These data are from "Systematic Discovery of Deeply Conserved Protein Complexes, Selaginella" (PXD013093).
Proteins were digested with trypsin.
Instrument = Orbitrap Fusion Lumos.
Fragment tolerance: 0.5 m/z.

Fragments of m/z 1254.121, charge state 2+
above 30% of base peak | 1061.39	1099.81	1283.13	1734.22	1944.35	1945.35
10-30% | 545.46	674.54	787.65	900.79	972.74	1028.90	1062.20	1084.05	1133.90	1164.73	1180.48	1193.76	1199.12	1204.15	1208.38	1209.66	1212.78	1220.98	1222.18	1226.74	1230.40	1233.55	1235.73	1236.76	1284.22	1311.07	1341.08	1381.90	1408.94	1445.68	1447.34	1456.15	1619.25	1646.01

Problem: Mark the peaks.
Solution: 545.46 -> y5, 674.54 -> y6, 787.65 -> y7, 900.79 -> y8, 1028.90 -> y9, 1099.81 -> y10, 1212.78 -> y11, 1341.08 -> y12, 1456.15 -> y13, 1619.25 -> y14, 1734.22 -> y15, 1944.35 -> y17, 972.74 -> y17(2+), 1408.94 -> b12, 1945.35 -> y17 13C

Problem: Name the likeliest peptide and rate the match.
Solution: M(+15.99)SSLEPIDYDQIAQLLEGLAER (confidence 0.99)

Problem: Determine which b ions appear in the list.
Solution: b12.

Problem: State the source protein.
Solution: Glutamate--cysteine ligase (SELMODRAFT_232900, D8S150), residues 37 to 58.

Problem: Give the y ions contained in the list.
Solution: y5, y6, y7, y8, y9, y10, y11, y12, y13, y14, y15 and y17.